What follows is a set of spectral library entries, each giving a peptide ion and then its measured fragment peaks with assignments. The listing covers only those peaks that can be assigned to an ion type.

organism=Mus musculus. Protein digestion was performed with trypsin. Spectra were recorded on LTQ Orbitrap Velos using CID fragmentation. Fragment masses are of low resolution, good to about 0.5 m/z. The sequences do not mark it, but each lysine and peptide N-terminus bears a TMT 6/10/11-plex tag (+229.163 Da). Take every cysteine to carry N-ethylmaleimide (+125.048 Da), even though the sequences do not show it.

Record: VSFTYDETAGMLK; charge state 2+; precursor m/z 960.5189
942.39:100 "b6"
951.91:83 "parent-18(2+)"
978.56:42 "y7"
376.33:32 "y1"
677.37:28 "y4"
849.40:28 "y6"
489.42:27 "y2"
1172.58:23 "b8"
545.41:22 "b3-18"
748.41:22 "y5"
1071.60:19 "b7"
664.19:19 "b4"
563.24:18 "b3"
646.39:18 "b4-18"
Est. probability: 98%

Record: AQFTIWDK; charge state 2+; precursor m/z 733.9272
1091.49:100 "b7"
376.24:76 "y1"
677.38:59 "y3 or b4"
790.43:39 "y4"
891.48:28 "y5"
724.91:22 "parent-18(2+)"
1038.53:22 "y6"
1166.61:18 "y7"
429.26:16 "b2"
976.56:15 "b6"
576.31:15 "b3"
1092.46:13 "b7 isotope"
301.18:11 "b1"
491.29:11 "y2"
548.31:7 "a3"
762.40:7 "a5"
791.45:5 "y4 isotope"
1149.58:5 "y7-17"
377.29:4 "y1 isotope"
273.28:4 "a1"
892.53:4 "y5 isotope"
1039.68:4 "y6 isotope"
948.52:2 "a6"
1074.49:2 "b7-17"
1073.50:2 "b7-18"
1148.62:2 "y7-18"
Est. probability: 99%